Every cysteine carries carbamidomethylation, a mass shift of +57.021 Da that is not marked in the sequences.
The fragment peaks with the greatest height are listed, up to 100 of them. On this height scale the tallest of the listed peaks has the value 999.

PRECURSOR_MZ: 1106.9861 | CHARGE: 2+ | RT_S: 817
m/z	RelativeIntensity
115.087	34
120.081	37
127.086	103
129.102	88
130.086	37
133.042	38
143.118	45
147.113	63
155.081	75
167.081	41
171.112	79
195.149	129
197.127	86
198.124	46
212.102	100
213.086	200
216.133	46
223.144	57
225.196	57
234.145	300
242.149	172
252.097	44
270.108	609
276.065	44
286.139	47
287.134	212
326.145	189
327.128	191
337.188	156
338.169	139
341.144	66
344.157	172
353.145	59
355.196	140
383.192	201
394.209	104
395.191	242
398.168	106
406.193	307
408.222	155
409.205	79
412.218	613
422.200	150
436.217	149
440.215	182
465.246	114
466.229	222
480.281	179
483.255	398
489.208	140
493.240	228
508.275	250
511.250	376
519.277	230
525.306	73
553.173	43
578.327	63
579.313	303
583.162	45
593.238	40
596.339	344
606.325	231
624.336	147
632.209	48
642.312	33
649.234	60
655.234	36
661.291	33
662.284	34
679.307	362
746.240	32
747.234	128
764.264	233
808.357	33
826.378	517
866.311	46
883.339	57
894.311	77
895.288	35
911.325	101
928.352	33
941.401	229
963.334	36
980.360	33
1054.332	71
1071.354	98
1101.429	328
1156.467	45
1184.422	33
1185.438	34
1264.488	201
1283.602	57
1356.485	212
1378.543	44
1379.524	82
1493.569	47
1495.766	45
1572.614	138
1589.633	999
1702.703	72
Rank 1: GPDGLALPNNYCDFCLGDSK (almost certain, 99%)
Mass error: +0.5 ppm
Share of listed intensity explained: 65%
Cleavages seen: 16 of 19
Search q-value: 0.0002
Neutral mass: 2211.958 Da
Annotated peaks: {"120.081": "imm. F", "127.086": "a2", "129.102": "y1-H2O", "130.086": "y1-NH3", "133.042": "imm. C(cam)", "143.118": "int GL-CO", "147.113": "y1", "155.081": "b2", "171.112": "int GL", "212.102": "int PN", "213.086": "int PD", "216.133": "y2-H2O", "234.145": "y2", "242.149": "int GLA", "252.097": "b3-H2O", "270.108": "b3", "276.065": "int CD", "286.139": "int DGL", "326.145": "int PNN", "327.128": "b4", "383.192": "int PDGL", "406.193": "y4", "412.218": "a5", "422.200": "b5-H2O", "440.215": "b5", "483.255": "a6", "489.208": "int PNNY", "493.240": "b6-H2O", "511.250": "b6", "519.277": "y5", "553.173": "int NYCD", "583.162": "int CDFC", "596.339": "a7", "606.325": "b7-H2O", "624.336": "b7", "661.291": "y6-H2O", "662.284": "y6-NH3", "679.307": "y6", "764.264": "int PNNYCD", "808.357": "y7-H2O", "826.378": "y7", "941.401": "y8", "1101.429": "y9", "1264.488": "y10", "1378.543": "y11", "1572.614": "y13-NH3", "1589.633": "y13"}

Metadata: Peptides were generated by digestion with trypsin. Instrument: Orbitrap Fusion Lumos.